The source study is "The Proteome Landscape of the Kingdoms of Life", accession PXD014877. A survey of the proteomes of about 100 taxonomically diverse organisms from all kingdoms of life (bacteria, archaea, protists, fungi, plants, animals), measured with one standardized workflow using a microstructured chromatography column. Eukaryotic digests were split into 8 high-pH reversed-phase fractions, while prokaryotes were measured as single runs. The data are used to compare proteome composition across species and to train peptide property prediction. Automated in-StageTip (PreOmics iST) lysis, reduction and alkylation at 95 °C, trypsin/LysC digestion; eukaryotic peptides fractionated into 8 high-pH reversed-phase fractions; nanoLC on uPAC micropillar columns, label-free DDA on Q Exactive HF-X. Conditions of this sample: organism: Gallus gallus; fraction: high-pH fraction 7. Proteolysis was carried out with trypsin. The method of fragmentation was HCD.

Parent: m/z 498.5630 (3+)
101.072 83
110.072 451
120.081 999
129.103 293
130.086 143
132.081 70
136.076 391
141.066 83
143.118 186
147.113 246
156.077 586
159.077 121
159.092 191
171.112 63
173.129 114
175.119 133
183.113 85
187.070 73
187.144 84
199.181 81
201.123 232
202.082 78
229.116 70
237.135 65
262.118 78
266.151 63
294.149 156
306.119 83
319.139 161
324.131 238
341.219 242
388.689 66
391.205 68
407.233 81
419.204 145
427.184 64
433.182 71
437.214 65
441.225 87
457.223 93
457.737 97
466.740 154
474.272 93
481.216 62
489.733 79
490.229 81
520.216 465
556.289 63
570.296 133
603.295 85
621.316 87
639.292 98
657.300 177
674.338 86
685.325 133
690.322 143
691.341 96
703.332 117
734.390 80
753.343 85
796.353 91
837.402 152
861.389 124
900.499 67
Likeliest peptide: EGHIYGFGLSNYH - confident, 99%
Calculated monoisotopic mass: 1492.6735 Da; Precursor error: -4.3 ppm; Share of listed intensity explained: 55%; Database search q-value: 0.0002; Order not shown by the fragments: E1-G2, Y5-G6
What each peak is: [(110.072, "imm H"), (120.081, "imm F"), (136.076, "imm Y"), (143.118, "int(GL-CO)"), (156.077, "y1"), (159.077, "a2"), (171.112, "int(GL)"), (173.129, "int(LS-CO)"), (183.113, "int(LS-H2O)"), (187.070, "b2"), (201.123, "int(LS)"), (202.082, "int(SN)"), (262.118, "int(GFG)"), (306.119, "b3-H2O"), (319.139, "y2"), (324.131, "b3"), (419.204, "y7++"), (433.182, "y3"), (437.214, "b4"), (520.216, "y4"), (639.292, "b6-H2O"), (657.300, "b6"), (690.322, "y6"), (861.389, "b8")]